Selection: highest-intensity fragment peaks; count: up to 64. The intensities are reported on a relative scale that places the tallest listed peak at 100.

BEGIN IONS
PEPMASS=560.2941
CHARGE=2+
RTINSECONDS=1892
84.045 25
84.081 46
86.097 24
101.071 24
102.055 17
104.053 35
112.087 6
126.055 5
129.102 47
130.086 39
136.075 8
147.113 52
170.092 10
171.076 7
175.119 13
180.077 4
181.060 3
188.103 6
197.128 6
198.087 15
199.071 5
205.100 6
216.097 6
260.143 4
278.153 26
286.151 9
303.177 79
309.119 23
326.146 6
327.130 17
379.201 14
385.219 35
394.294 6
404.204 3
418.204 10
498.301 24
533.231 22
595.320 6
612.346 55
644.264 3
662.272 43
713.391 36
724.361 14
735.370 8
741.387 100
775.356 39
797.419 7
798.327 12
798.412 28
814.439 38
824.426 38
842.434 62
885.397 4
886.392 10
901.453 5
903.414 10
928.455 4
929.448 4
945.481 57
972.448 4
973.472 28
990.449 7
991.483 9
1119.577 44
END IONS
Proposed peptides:
  RLDINETMK (prob. 99%)
Mods: none | Elemental formula: C46H82N14O16S | Calculated monoisotopic mass: 1118.5754 Da | Precursor mass error: -1.6 ppm | Bonds covered: 6 of 8 | Measured neutral mass: 1118.574 Da
Marked peaks: 84.045: immonium E-H2O, 84.081: immonium K-NH3, 86.097: immonium L/I, 102.055: immonium E, 104.053: immonium M, 112.087: immonium R-NH3, 129.102: y1-H2O, 130.086: y1-NH3, 147.113: y1, 260.143: y2-H2O, 278.153: y2, 379.201: y3, 385.219: b3, 498.301: b4, 595.320: b5-NH3, 612.346: b5, 713.391: a6, 724.361: b6-NH3, 735.370: y6, 741.387: b6, 814.439: a7, 824.426: b7-H2O, 842.434: b7, 945.481: a8, 973.472: b8, 1119.577: prec

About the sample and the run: Taxon: Schistosoma mansoni. Sample conditions: material: esophageal fragment of adult worm; time: adult, 45 days after mouse infection. Proteins were proteolysed with trypsin. Mass spectrometer: Q Exactive HF.